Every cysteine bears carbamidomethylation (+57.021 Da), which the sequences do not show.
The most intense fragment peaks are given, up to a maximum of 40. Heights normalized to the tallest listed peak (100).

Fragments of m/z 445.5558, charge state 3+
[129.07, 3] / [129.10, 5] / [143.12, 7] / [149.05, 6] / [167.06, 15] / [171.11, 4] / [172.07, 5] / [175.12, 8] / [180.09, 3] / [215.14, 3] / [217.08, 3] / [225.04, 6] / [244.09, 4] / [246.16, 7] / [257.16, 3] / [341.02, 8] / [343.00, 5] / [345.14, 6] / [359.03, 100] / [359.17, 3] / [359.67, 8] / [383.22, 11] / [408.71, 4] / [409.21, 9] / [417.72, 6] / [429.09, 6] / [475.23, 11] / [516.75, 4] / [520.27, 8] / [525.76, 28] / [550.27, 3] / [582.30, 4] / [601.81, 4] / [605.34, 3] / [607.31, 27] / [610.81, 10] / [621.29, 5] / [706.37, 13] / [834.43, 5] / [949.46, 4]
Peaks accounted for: 175.12 [y1] | 246.16 [y2] | 383.22 [y3] | 520.27 [y4] | 607.31 [y5] | 706.37 [y6] | 834.43 [y7] | 417.72 [y7^2] | 949.46 [y8] | 475.23 [y8^2] | 525.76 [y9^2] | 582.30 [y10^2] | 610.81 [y11^2] | 172.07 [b2] | 408.71 [y7-H2O^2] | 409.21 [y7-NH3^2] | 516.75 [y9-H2O^2] | 601.81 [y11-H2O^2] | 257.16 [a3] | 143.12 [int(GL-CO)] | 171.11 [int(GL)] | 215.14 [int(LT)] | 217.08 [int(TD)] | 244.09 [int(DQ)] | 345.14 [int(TDQ)]
What it could be: {"[Carbamyl]-AGLTDQVSHHAR": 0.99}
Chemical formula: C54H87N21O19; Taxon: Homo sapiens; Residues whose order the peaks leave open: none

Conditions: The origin of the sample is Homo sapiens. Conditions of this sample: run type: fraction series; strain: HEK293; material: cells; dose: 250 µg peptide; fraction: 05. Proteins were proteolysed with trypsin. How were the ions fragmented? By HCD.